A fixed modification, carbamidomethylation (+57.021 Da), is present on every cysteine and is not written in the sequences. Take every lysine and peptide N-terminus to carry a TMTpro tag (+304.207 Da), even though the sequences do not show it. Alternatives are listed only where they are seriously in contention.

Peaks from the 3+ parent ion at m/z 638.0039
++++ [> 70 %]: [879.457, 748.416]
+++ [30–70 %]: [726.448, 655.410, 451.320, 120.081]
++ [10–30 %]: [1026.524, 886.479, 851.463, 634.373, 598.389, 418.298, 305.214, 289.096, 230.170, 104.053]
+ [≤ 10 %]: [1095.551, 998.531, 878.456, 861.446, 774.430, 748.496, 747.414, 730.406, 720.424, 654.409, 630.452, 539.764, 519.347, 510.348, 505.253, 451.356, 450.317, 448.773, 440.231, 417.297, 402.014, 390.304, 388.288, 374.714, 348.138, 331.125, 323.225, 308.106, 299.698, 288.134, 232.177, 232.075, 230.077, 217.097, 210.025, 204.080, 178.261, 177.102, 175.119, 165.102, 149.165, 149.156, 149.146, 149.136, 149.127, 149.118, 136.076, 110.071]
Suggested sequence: ITDNMFCAGFK
Reliability: very high
Mods: only the fixed ones; Formula: C73[13C]14H136N16[15N]4O23S2; Share of listed intensity explained: 79%; Cleavages seen: 10 of 10; Organism: Mus musculus; Precursor neutral mass: 1910.990 Da
Fragment ions: {"748.416": "b4", "879.457": "b5", "120.081": "immonium F", "451.320": "y1", "655.410": "y3", "726.448": "y4", "598.389": "y2", "634.373": "b3", "1026.524": "b6", "104.053": "immonium M", "418.298": "b1", "851.463": "a5", "886.479": "y5", "305.214": "intact tag", "289.096": "int. CAG", "204.080": "int. CA-28", "232.075": "int. CA", "998.531": "a6", "519.347": "b2", "720.424": "a4", "308.106": "int. FC", "390.304": "a1", "730.406": "b4-18", "861.446": "b5-18", "230.077": "int. DN", "299.698": "y2^2", "331.125": "int. TDN"}

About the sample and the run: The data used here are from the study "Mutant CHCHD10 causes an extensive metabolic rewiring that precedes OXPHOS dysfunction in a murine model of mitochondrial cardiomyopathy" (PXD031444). The sample is from Mus musculus. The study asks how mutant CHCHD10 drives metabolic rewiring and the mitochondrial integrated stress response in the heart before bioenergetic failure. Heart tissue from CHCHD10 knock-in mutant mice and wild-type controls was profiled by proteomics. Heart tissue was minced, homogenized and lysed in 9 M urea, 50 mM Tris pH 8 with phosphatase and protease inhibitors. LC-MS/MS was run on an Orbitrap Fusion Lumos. Recorded for this sample: material: heart. Proteolysis: trypsin. Instrument used: Orbitrap Fusion Lumos. Fragmentation used: HCD.